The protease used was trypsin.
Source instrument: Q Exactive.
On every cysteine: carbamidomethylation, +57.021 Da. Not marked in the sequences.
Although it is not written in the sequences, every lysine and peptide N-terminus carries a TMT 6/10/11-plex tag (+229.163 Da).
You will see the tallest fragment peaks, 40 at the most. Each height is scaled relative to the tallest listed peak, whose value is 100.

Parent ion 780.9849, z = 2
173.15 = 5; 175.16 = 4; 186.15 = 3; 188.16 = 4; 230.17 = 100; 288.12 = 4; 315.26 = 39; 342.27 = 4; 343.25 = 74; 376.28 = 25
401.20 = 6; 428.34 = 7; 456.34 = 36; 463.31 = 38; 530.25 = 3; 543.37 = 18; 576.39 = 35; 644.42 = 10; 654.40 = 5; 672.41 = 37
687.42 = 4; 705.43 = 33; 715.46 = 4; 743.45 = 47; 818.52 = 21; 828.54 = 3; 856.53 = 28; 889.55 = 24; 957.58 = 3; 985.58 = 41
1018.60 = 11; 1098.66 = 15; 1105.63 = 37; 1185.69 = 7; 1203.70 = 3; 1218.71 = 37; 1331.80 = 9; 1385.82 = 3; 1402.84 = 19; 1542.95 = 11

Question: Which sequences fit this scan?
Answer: IISEAIELSK 0.99

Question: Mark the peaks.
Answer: 230.17 intact tag | 343.25 b1 | 743.45 b5 | 985.58 b7 | 315.26 a1 | 463.31 y2 | 1218.71 y9 | 1105.63 y8 | 672.41 b4 | 456.34 b2 | 576.39 y3 | 705.43 y4 | 856.53 b6 | 376.28 y1 | 889.55 y6 | 818.52 y5 | 543.37 b3 | 1098.66 b8 | 1018.60 y7 | 644.42 a4 | 428.34 a2 | 1185.69 b9 | 401.20 int. ISEA | 654.40 b4-H2O | 288.12 int. SEA | 687.42 y4-H2O | 715.46 a5 | 828.54 a6 | 957.58 a7